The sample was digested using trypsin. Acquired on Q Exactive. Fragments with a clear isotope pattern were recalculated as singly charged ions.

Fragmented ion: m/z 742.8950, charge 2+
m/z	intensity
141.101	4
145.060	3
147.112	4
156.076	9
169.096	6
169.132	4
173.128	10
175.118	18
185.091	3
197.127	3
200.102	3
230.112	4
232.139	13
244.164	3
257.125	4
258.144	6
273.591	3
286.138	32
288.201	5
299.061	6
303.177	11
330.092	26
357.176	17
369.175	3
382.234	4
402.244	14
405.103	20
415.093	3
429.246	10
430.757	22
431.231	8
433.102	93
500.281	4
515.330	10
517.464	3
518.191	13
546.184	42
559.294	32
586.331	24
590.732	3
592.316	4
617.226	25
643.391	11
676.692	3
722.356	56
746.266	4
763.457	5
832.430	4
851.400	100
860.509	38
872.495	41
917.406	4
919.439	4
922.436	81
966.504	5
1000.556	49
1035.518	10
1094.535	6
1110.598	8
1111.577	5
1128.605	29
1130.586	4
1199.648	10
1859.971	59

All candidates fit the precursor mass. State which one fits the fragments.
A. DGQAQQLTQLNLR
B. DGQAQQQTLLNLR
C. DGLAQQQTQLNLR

The answer is C.

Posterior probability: 99%
Fragment assignments: 175.12 = y1, 288.20 = y2, 402.24 = y3, 515.33 = y4, 643.39 = y5, 872.50 = y7, 1000.56 = y8, 1128.61 = y9, 1199.65 = y10, 286.14 = b3, 357.18 = b4, 1110.60 = y9-H2O, 1111.58 = y9-NH3, 145.06 = a2, 258.14 = a3